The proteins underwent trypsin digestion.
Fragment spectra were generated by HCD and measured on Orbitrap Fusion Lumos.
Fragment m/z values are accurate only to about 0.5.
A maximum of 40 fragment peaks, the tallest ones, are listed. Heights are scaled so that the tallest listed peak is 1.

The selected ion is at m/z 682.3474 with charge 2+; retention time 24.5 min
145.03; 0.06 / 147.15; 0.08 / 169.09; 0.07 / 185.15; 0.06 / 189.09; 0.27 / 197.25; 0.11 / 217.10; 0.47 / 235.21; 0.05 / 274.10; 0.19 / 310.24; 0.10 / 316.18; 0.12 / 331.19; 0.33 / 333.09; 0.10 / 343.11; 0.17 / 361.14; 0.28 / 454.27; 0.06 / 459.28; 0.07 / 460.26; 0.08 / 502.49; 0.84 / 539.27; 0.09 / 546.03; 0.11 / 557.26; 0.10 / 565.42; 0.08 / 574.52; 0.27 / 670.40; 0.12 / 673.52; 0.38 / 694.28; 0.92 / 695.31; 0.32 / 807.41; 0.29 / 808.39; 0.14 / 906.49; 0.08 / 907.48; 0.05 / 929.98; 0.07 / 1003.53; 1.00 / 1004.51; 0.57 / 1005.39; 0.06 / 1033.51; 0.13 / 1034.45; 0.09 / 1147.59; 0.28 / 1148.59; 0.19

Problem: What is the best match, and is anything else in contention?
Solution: SEGSPVLPHEPSK
Match confidence: confident, 99%

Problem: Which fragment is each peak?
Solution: y_9 1003.53, y_6 694.28, y_9++ 502.49, y_9 iso1 1004.51, b_2 217.10, prec-H2O++ 673.52, y_3 331.19, y_6 iso1 695.31, y_7 807.41, b_4 361.14, y_11 1147.59, a_2 189.09, y_11++ 574.52, b_3 274.10, y_11 iso1 1148.59, b_4-H2O 343.11, y_7 iso1 808.39, b_10 1033.51, b_7 670.40, y_10++ 546.03, b_6 557.26, a_4 333.09, b_6-H2O 539.27, b_10 iso1 1034.45, y_8 906.49, y_11-H2O++ 565.42, y_1 147.15, y_4 460.26, y_8 iso1 907.48

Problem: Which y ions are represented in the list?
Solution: y1, y3, y4, y6, y7, y8, y9, y10 and y11.

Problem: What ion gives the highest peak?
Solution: Assignment for m/z 1003.53: y_9, i.e. the last 9 residues (PVLPHEPSK), charge 1+.